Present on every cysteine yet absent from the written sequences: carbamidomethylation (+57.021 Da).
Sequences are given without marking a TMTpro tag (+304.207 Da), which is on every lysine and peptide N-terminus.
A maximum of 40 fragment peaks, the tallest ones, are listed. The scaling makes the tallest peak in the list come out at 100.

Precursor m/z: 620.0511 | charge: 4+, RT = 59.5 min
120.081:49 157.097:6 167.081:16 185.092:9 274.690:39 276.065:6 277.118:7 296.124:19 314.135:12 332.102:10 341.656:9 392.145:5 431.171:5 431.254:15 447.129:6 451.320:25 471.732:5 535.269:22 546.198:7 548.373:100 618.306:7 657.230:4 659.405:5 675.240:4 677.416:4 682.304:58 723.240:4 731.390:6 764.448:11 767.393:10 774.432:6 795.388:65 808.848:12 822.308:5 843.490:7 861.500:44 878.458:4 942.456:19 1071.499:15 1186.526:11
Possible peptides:
1) DDM[Oxidation]IFEDCGNVPSEPK (confident)
Formula: C93[13C]14H167N21[15N]4O37S2; Precursor error: +0.2 ppm; Matched intensity: 92%; Bond coverage: 11 of 15; Species: Mus musculus; Measured neutral mass: 2476.175 Da
Fragment ions:
120.081 49 imm. F
157.097 6 int PS-CO
167.081 16 int PS-H2O
185.092 9 int PS
274.690 39 y2(2+)
276.065 6 int DC
277.118 7 int FE
296.124 19 int PSE-H2O
314.135 12 int PSE
332.102 10 int CGN
341.656 9 unknown
392.145 5 int FED
431.171 5 int CGNV
431.254 15 y5(2+)
447.129 6 int DCGN
451.320 25 y1
471.732 5 unknown
535.269 22 b2
546.198 7 unknown
548.373 100 y2
618.306 7 b3-CH4SO
657.230 4 unknown
659.405 5 y3-H2O
675.240 4 unknown
677.416 4 y3
682.304 58 b3
723.240 4 unknown
731.390 6 b4-CH4SO
764.448 11 y4
767.393 10 a4
774.432 6 unknown
795.388 65 b4
808.848 12 unknown
822.308 5 unknown
843.490 7 y5-H2O
861.500 44 y5
878.458 4 b5-CH4SO
942.456 19 b5
1071.499 15 b6
1186.526 11 b7

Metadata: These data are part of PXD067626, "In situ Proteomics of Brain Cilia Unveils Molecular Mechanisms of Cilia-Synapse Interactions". The origin of the sample is Mus musculus. Sample details: extract: streptavidin-enriched biotinylated proteins; fraction: fraction 3. Proteins were subjected to digestion with trypsin. Peptides were fragmented with HCD.